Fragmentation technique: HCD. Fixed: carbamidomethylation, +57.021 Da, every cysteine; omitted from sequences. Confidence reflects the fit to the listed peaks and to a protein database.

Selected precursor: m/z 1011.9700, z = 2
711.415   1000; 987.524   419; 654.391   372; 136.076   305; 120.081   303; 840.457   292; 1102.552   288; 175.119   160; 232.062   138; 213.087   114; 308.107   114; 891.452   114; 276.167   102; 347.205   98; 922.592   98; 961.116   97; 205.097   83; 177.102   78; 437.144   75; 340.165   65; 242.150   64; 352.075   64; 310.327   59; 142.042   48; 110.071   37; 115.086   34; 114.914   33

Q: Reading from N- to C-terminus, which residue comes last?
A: R, arginine.

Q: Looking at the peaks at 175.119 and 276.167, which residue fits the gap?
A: Subtraction gives 101.048, which matches the residue mass of threonine (T) (101.048).

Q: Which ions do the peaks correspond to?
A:
711.415 → y_7
987.524 → y_9
654.391 → y_6
120.081 → imm(F)
840.457 → y_8
1102.552 → y_10
175.119 → y_1
308.107 → b_2
276.167 → y_2
347.205 → y_3
437.144 → b_3
242.150 → internal QL

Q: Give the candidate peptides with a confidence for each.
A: FCEQLNEDFEGPPLATR [90%]

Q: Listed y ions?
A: y1, y2, y3, y6, y7, y8, y9 and y10.

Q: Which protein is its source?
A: ADP-ribosylation factor-binding protein GGA1 (GGA1, Q9UJY5), residues 33 to 49.